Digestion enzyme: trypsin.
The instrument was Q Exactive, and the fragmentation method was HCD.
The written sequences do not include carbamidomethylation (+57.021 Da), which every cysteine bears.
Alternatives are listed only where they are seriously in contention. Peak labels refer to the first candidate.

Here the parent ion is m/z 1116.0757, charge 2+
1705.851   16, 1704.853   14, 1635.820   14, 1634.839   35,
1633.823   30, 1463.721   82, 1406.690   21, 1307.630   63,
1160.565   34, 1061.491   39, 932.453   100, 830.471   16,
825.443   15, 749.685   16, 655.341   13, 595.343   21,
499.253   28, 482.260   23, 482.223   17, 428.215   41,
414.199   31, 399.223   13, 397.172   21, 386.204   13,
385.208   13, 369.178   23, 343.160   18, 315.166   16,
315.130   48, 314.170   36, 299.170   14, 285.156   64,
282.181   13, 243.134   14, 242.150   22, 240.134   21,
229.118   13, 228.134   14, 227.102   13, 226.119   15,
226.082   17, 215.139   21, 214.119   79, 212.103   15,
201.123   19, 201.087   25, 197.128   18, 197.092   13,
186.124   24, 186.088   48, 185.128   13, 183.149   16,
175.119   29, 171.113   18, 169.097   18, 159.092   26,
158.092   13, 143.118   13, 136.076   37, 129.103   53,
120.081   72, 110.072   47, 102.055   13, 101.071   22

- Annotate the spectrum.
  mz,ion
932.453,y8
1061.491,y9 +E
1160.565,y10 +V
1307.630,y11 +F
1406.690,y12 +V
1463.721,y13 +G
1633.823,y15 +GL
1704.853,y16 +A
214.119,b2 +VN
285.156,b3 +A
414.199,b4 +E
655.341,b7 +LAG
825.443,b9 +LG
215.139,y2-H2O
197.092,b2-NH3
397.172,b4-NH3
186.124,a2
386.204,a4
143.118,internal-GL-CO
158.092,internal-NA-CO
171.113,internal-GL
185.128,internal-LA
186.088,internal-NA
201.087,internal-AE
201.123,internal-VE-CO
227.102,internal-EP
228.134,internal-GLG
229.118,internal-VE
242.150,internal-LAG
243.134,internal-EL
299.170,internal-AGLG
314.170,internal-AEL
315.130,internal-NAE
385.208,internal-AELA
428.215,internal-NAEL
102.055,imm. E
120.081,imm. F
1634.839,y15 isotope
1705.851,y16 isotope

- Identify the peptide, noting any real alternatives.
  VNAELAGLGVFVEPMRDAETL
Confidence in the match: confident

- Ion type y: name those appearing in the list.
  y8, y9, y10, y11, y12, y13, y15 and y16.

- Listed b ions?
  b2, b3, b4, b7 and b9.

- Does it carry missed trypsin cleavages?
  Yes: after R16 (1 in all).

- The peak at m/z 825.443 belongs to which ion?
  The ion b9 accounts for m/z 825.443: the first 9 residues (VNAELAGLG), charge 1+.